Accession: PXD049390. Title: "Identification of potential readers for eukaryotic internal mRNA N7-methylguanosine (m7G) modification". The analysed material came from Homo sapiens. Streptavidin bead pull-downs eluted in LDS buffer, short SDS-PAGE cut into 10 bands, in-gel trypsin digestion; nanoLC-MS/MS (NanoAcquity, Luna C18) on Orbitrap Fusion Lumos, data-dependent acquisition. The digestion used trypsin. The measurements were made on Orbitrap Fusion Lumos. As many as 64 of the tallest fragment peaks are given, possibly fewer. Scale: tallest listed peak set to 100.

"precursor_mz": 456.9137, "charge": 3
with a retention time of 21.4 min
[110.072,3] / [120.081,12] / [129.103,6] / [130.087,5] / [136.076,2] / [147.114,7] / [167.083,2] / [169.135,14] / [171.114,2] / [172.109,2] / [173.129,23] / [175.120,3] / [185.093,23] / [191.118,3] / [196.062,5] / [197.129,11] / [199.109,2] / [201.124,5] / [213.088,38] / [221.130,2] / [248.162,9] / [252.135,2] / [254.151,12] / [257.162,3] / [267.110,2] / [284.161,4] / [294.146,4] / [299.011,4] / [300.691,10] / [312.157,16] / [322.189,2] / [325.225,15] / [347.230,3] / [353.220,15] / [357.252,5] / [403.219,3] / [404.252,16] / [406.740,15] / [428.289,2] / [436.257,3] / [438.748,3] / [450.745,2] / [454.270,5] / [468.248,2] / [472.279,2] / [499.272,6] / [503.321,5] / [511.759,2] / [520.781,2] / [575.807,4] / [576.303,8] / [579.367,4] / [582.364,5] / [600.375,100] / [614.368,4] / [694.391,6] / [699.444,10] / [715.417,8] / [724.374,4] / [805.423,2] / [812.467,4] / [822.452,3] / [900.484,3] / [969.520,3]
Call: SLQAFQDYIRK
ID confidence: 99%
Other possibilities: none
PTMs: none | Precursor mass error: -0.3 ppm | Share of listed intensity explained: 22% | Protein match: Antiviral innate immune response receptor RIG-I (RIGI, O95786) | Residues: 8-18
Fragment ions: 147.114 y(1)+, 579.367 y(4)+, 694.391 y(5)+, 822.452 y(6)+, 969.520 y(7)+, 520.781 y(8)++, 201.124 b(2)+, 129.103 y(1)-H2O+, 130.087 y(1)-NH3+, 805.423 y(6)-NH3+, 403.219 y(6)-NH3++, 575.807 y(9)-H2O++, 576.303 y(9)-NH3++, 312.157 b(3)-NH3+, 173.129 a(2)+, 120.081 imm F, 136.076 imm Y